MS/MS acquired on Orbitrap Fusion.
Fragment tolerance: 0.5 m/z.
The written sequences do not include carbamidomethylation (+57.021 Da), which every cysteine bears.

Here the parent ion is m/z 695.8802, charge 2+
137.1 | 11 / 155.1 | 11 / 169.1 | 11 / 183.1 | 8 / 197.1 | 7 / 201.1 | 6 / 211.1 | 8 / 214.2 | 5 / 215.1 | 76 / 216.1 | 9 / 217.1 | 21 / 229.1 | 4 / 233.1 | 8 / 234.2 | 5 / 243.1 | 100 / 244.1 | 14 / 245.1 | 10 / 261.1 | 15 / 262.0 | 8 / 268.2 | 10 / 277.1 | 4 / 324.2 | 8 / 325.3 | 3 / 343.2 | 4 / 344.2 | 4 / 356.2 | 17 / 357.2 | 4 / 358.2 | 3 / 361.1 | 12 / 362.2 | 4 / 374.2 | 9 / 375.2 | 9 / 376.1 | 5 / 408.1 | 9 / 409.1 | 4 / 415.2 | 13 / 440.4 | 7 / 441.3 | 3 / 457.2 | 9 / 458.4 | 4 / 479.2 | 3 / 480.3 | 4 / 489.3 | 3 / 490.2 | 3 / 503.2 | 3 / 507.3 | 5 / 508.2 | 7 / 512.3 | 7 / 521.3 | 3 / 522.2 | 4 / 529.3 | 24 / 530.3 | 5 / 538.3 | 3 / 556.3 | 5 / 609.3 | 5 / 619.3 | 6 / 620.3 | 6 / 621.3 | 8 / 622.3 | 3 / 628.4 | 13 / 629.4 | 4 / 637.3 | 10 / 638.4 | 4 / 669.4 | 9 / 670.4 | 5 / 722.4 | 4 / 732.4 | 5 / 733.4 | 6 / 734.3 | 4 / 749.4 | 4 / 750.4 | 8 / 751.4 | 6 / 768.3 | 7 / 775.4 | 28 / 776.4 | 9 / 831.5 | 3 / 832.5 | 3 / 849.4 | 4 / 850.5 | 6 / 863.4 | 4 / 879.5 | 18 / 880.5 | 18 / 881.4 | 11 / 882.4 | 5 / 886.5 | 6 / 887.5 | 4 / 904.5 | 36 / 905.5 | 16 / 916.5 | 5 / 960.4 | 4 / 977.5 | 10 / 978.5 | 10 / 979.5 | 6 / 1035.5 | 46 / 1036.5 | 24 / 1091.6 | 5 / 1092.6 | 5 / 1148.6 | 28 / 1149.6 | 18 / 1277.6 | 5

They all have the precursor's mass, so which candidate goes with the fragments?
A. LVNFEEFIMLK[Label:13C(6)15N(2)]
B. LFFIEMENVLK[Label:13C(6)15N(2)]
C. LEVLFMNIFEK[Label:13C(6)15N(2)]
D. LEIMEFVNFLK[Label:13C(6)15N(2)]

D fits best. For the b and y ions, the match counts are 6 for A, 6 for B, 6 for C and 12 for D.

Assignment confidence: very high, 99%
Peak identities:
y1-H2O	137.1
y1	155.1
a2	215.1
b2	243.1
y2	268.2
b3	356.2
b3 M+1	357.2
y3	415.2
y4-NH3	512.3
y4	529.3
y4 M+1	530.3
y5	628.4
y5 M+1	629.4
y6	775.4
y6 M+1	776.4
y7-H2O	886.5
y7	904.5
y7 M+1	905.5
y8	1035.5
y8 M+1	1036.5
y9	1148.6
y9 M+1	1149.6
y10	1277.6